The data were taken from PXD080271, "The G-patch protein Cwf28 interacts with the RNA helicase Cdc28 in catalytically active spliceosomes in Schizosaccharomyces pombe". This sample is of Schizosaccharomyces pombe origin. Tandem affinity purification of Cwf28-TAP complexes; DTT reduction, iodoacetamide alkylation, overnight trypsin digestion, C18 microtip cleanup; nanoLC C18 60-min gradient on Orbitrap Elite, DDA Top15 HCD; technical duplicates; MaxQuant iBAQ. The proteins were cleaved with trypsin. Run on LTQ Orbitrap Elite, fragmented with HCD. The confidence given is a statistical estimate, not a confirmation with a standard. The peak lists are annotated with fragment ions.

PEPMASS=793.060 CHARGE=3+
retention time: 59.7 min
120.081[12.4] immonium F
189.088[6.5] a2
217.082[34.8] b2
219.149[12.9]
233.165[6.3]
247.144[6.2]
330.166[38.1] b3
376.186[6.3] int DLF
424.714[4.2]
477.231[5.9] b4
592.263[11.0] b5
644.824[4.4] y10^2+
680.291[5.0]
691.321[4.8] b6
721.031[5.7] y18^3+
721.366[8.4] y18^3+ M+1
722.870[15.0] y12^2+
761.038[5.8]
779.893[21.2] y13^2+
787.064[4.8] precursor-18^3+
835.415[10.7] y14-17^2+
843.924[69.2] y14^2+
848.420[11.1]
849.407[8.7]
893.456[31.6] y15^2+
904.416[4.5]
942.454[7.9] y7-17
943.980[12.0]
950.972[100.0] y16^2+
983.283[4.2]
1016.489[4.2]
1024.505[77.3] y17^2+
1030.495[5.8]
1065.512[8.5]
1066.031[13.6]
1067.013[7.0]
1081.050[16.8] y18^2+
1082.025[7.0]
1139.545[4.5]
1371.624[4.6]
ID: TDLFDVQNGVEISQEEIERR, probability 0.90
PTMs: none
Elemental formula: C100H161N29O38
Monoisotopic mass: 2376.1557 Da
Intensity explained: 78%
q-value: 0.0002
Protein: Pre-mRNA-splicing factor sap114 (sap114, O13900)
Protein positions: 444-463
Species: Schizosaccharomyces pombe
Precursor neutral mass: 2376.158 Da